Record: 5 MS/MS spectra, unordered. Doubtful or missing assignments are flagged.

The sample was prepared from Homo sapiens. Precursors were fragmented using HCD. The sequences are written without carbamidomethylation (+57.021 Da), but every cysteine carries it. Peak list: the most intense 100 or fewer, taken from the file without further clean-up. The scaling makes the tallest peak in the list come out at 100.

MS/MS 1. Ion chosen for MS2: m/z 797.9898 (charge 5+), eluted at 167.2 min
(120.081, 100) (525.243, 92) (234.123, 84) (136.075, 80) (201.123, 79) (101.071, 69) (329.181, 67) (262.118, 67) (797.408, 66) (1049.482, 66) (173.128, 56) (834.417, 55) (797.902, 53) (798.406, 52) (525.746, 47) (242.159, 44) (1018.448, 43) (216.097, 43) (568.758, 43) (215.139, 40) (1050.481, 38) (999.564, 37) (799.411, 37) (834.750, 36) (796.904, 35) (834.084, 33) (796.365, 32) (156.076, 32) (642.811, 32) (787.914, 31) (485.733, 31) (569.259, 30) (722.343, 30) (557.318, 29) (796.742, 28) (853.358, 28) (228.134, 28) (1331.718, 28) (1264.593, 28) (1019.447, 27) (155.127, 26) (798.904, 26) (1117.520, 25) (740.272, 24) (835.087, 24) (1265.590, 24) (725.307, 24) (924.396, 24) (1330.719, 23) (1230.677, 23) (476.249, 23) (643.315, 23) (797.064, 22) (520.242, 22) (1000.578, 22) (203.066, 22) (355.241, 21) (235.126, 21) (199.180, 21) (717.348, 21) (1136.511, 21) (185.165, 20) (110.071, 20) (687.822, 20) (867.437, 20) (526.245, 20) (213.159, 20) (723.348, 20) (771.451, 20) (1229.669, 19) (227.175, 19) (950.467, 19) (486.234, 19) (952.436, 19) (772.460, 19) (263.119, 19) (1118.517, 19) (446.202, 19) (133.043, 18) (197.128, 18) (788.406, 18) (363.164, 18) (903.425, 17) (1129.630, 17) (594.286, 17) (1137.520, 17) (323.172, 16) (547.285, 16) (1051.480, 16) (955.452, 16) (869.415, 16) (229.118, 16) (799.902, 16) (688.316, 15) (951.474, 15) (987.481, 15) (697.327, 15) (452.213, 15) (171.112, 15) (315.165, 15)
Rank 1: SDPPQEAAQFTSQVIILNHPGQISAGYSPVIDCHTAH
ID confidence: 90%
Competing matches: none close
Precursor mass error: +1.5 ppm
Order taken from the database: S1-D2, P3-A7, A8-Q9, F10-V14, I15-H19, P20-Y27, D32-A36
Matched peaks: 101.071 is Imm-Q, 110.071 is Imm-H, 120.081 is Imm-F, 133.043 is Imm-C(cam), 136.075 is Imm-Y, 156.076 is y1, 203.066 is b2, 216.097 is SAG internal, 315.165 is SQV internal, 323.172 is PPQ internal, 329.181 is QIS internal, 452.213 is PPQE internal, 525.243 is y9++, 525.746 is y9++ isotope, 526.245 is y9++ 2nd isotope, 568.758 is y10++, 569.259 is y10++ isotope, 594.286 is PPQEAA internal, 725.307 is b7, 740.272 is y6, 834.084 is y23+++, 834.417 is y23+++ isotope, 834.750 is y23+++ 2nd isotope, 835.087 is y23+++ 3rd isotope, 853.358 is y7, 869.415 is y16-H2O++, 924.396 is b9, 952.436 is y8, 955.452 is y18++, 1049.482 is y9, 1050.481 is y9 isotope, 1051.480 is y9 2nd isotope, 1136.511 is y10, 1137.520 is y10 isotope

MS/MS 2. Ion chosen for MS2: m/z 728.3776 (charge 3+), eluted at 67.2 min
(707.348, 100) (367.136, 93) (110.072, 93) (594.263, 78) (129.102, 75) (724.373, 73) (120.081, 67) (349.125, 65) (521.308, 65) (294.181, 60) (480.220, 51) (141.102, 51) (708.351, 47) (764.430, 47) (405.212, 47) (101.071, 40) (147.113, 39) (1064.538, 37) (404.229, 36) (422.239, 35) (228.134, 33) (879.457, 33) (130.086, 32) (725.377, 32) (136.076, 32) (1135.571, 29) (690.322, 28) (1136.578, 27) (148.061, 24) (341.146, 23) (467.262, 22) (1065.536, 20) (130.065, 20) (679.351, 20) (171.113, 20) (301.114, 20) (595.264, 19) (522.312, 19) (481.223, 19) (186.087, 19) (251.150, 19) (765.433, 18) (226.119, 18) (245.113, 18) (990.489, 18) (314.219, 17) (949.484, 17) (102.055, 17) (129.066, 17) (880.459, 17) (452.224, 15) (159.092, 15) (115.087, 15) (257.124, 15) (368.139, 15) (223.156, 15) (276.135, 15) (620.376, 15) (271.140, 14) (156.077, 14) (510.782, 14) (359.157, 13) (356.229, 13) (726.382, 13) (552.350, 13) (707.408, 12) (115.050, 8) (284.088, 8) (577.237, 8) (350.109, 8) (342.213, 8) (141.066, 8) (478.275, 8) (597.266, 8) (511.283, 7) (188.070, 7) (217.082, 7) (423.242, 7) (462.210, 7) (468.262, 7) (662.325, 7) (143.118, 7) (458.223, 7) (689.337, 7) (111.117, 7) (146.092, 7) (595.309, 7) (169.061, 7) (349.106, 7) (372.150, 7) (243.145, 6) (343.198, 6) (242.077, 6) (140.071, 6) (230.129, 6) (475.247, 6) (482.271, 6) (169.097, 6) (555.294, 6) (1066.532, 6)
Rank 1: NN(deam)NHINLKVAGQDGSVVQFK
ID confidence: 35%
Competing matches: NNN(deam)HINLKVAGQDGSVVQFK, 35%; N(deam)NNHINLKVAGQDGSVVQFK, 10%; NN(deam)NHILNKVAGQDGSVVQFK, 10%
Matched peaks, taking the likeliest candidate: 101.071 is Imm-Q, 110.072 is Imm-H, 120.081 is Imm-F, 129.102 is y1-H2O, 130.086 is y1-NH3, 147.113 is y1, 228.134 is VAG internal, 257.124 is AGQ internal, 294.181 is y2, 301.114 is GQD internal, 343.198 is GSVV internal, 356.229 is NLK internal, 359.157 is DGSV internal, 367.136 is N(deam)NH internal, 368.139 is N(deam)NH internal isotope, 372.150 is AGQD internal, 404.229 is y3-H2O, 405.212 is y3-NH3, 422.239 is y3, 423.242 is y3 isotope, 475.247 is b8++, 478.275 is HINL internal, 480.220 is N(deam)NHI internal, 481.223 is N(deam)NHI internal isotope, 521.308 is y4, 522.312 is y4 isotope, 577.237 is b5-NH3, 594.263 is b5, 595.264 is b5 isotope, 620.376 is y5, 707.408 is y6, 764.430 is y7, 765.433 is y7 isotope, 879.457 is y8, 880.459 is y8 isotope, 949.484 is b8, 990.489 is y9-NH3, 1064.538 is y10, 1065.536 is y10 isotope, 1066.532 is y10 2nd isotope, 1135.571 is y11, 1136.578 is y11 isotope

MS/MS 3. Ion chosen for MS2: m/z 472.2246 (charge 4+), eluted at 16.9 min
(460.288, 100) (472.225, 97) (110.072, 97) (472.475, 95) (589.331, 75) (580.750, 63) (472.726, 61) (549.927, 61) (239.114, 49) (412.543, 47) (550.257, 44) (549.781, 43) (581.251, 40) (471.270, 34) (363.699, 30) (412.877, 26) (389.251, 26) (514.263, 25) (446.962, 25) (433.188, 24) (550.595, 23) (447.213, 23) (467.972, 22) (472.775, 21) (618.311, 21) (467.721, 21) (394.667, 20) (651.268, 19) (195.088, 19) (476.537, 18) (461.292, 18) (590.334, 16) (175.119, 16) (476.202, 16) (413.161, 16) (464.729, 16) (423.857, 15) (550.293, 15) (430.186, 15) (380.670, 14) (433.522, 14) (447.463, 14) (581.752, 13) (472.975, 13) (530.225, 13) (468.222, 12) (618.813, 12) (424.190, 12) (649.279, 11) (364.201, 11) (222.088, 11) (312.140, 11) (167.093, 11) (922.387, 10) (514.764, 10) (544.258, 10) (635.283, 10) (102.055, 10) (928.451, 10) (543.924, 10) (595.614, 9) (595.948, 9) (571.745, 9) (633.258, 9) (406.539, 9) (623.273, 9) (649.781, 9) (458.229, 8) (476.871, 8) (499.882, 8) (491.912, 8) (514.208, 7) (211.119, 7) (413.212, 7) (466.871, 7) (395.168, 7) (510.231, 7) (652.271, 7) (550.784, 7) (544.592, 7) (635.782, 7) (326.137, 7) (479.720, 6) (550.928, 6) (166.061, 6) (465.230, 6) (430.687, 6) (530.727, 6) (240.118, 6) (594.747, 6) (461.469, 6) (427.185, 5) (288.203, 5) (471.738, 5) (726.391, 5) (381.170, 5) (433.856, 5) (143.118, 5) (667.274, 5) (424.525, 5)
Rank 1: (carb)-THMTHHAVSDHEATLR
ID confidence: 99%
Competing matches: none close
Precursor mass error: +2.3 ppm
Order taken from the database: T1-M3, S9-D10
Matched peaks: 102.055 is Imm-E, 110.072 is Imm-H, 175.119 is y1, 211.119 is TH-CO internal, 239.114 is TH internal, 240.118 is TH internal isotope, 288.203 is y2, 326.137 is b5++, 363.699 is y6++, 364.201 is y6++ isotope, 389.251 is y3, 394.667 is b6++, 395.168 is b6++ isotope, 412.543 is y11+++, 412.877 is y11+++ isotope, 413.161 is b3, 413.212 is y11+++ 2nd isotope, 430.186 is b7++, 430.687 is b7++ isotope, 433.188 is b11+++, 433.522 is b11+++ isotope, 433.856 is b11+++ 2nd isotope, 447.213 is THHA internal, 458.229 is y12+++, 460.288 is y4, 461.292 is y4 isotope, 464.729 is y8++, 465.230 is y8++ isotope, 467.721 is parent-H2O++++, 467.972 is parent-NH3++++, 468.222 is parent-NH3++++ isotope, 472.225 is parent++++, 472.475 is parent++++ isotope, 472.726 is parent++++ 2nd isotope, 472.975 is parent++++ 3rd isotope, 476.202 is b12+++, 476.537 is b12+++ isotope, 476.871 is b12+++ 2nd isotope, 479.720 is b8++, 491.912 is y13+++, 499.882 is b13+++, 514.208 is b4, 514.263 is y9++, 514.764 is y9++ isotope, 549.781 is y10++, 571.745 is b10-H2O++, 580.750 is b10++, 581.251 is b10++ isotope, 581.752 is b10++ 2nd isotope, 589.331 is y5, 590.334 is y5 isotope, 618.311 is y11++, 618.813 is y11++ isotope, 623.273 is a5, 633.258 is b5-H2O, 649.279 is b11++, 649.781 is b11++ isotope, 651.268 is b5, 652.271 is b5 isotope, 726.391 is y6, 928.451 is y8

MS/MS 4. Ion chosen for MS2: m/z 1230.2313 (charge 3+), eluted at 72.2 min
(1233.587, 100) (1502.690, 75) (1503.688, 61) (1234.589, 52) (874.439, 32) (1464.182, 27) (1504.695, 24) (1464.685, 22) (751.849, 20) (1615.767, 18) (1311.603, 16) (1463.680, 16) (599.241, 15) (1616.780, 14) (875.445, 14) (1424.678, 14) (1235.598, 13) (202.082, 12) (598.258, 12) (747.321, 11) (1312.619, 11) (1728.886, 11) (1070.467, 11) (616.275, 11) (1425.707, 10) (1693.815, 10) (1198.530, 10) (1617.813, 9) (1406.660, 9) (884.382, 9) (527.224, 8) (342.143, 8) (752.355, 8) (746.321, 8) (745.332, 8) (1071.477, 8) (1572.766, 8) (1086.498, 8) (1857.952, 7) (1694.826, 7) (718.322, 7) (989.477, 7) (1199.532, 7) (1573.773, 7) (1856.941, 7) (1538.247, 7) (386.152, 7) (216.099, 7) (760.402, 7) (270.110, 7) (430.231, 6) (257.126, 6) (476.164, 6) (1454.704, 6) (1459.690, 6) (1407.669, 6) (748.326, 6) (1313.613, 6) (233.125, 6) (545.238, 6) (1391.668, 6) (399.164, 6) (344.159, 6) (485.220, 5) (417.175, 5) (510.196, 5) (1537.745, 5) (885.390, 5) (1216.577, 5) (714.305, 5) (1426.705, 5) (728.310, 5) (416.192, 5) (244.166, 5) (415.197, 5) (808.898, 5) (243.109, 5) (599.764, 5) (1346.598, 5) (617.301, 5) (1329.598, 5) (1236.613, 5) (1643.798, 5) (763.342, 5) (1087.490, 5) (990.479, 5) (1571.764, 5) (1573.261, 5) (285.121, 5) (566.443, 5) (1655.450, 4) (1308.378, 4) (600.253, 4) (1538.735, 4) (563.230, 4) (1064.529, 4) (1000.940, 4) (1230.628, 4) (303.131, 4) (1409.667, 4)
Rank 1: SNTGGQAFPQCVFDHWQILPGDPFDNSSRPSQV
ID confidence: 90%
Competing matches: none close
Precursor mass error: -2.2 ppm
Order taken from the database: S1-N2, P9-W16, P20-D22, P23-F24, S27-R29, P30-V33
Matched peaks: 202.082 is b2, 216.099 is NT internal, 243.109 is GGQ internal, 257.126 is GQA internal, 270.110 is PGD internal, 285.121 is b3-H2O, 303.131 is b3, 342.143 is b4-H2O, 344.159 is TGGQ internal, 386.152 is PQC internal, 399.164 is b5-H2O, 417.175 is b5, 430.231 is y4, 485.220 is PQCV internal, 527.224 is b6-H2O, 545.238 is b6, 598.258 is b7-H2O, 599.241 is b7-NH3, 616.275 is b7, 617.301 is y11++, 745.332 is b8-H2O, 746.321 is b8-NH3, 747.321 is PQCVFD internal, 748.326 is PQCVFD internal isotope, 751.849 is y14++, 752.355 is y14++ isotope, 760.402 is y7, 763.342 is b8, 874.439 is y8, 875.445 is y8 isotope, 989.477 is y9, 990.479 is y9 isotope, 1216.577 is y11-NH3, 1233.587 is y11, 1234.589 is y11 isotope, 1235.598 is y11 2nd isotope, 1406.660 is y24-NH3++, 1454.704 is y25-H2O++, 1463.680 is y25++, 1464.182 is y25++ isotope, 1464.685 is y25++ 2nd isotope, 1502.690 is y14, 1503.688 is y14 isotope, 1504.695 is y14 2nd isotope, 1572.766 is y27++, 1573.261 is y27++ isotope, 1573.773 is y27++ 2nd isotope, 1615.767 is y15, 1616.780 is y15 isotope, 1693.815 is y30++, 1728.886 is y16, 1856.941 is y17, 1857.952 is y17 isotope

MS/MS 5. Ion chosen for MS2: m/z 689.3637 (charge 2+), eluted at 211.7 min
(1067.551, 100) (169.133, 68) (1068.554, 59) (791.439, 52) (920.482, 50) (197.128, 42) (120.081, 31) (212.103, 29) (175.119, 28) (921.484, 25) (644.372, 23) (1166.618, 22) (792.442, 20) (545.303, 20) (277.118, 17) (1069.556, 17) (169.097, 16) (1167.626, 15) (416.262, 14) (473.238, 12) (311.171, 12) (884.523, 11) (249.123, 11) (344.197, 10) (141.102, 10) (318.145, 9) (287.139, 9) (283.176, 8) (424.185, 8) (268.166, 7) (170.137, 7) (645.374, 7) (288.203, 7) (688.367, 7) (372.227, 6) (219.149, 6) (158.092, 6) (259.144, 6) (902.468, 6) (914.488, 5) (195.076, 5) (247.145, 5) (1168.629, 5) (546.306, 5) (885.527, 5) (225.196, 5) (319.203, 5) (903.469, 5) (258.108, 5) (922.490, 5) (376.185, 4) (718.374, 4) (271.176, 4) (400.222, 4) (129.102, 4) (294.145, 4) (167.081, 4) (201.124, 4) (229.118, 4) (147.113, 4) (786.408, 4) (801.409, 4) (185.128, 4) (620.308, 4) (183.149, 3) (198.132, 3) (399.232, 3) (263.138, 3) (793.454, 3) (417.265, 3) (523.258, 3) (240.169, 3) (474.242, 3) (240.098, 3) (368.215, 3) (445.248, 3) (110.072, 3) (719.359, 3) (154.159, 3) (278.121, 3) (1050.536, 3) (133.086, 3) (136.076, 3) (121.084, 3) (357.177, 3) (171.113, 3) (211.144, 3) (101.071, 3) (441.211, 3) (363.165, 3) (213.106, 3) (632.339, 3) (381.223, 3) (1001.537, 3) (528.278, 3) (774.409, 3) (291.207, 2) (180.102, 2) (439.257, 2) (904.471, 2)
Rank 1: (carb)-APVFEFVEQLR
ID confidence: 99%
Competing matches: none close
Precursor mass error: +2.9 ppm
Order taken from the database: none
Matched peaks: 101.071 is Imm-Q, 120.081 is Imm-F, 121.084 is Imm-F isotope, 158.092 is y1-NH3, 169.133 is PV-CO internal, 170.137 is PV-CO internal isotope, 175.119 is y1, 197.128 is PV internal, 198.132 is PV internal isotope, 201.124 is VE-CO internal, 212.103 is b2, 213.106 is b2 isotope, 219.149 is VF-CO internal, 229.118 is VE internal, 240.098 is EQ-H2O internal, 247.145 is VF internal, 249.123 is FE-CO internal, 258.108 is EQ internal, 271.176 is y2-NH3, 277.118 is FE internal, 278.121 is FE internal isotope, 283.176 is a3, 288.203 is y2, 311.171 is b3, 344.197 is PVF internal, 357.177 is VEQ internal, 376.185 is VFE internal, 399.232 is y3-NH3, 416.262 is y3, 417.265 is y3 isotope, 424.185 is FEF internal, 473.238 is PVFE internal, 474.242 is PVFE internal isotope, 523.258 is VFEF internal, 528.278 is y4-NH3, 545.303 is y4, 546.306 is y4 isotope, 620.308 is PVFEF internal, 632.339 is y10++, 644.372 is y5, 645.374 is y5 isotope, 774.409 is y6-NH3, 791.439 is y6, 792.442 is y6 isotope, 902.468 is y7-H2O, 903.469 is y7-H2O isotope, 904.471 is y7-H2O 2nd isotope, 920.482 is y7, 921.484 is y7 isotope, 922.490 is y7 2nd isotope, 1067.551 is y8, 1068.554 is y8 isotope, 1069.556 is y8 2nd isotope, 1166.618 is y9, 1167.626 is y9 isotope, 1168.629 is y9 2nd isotope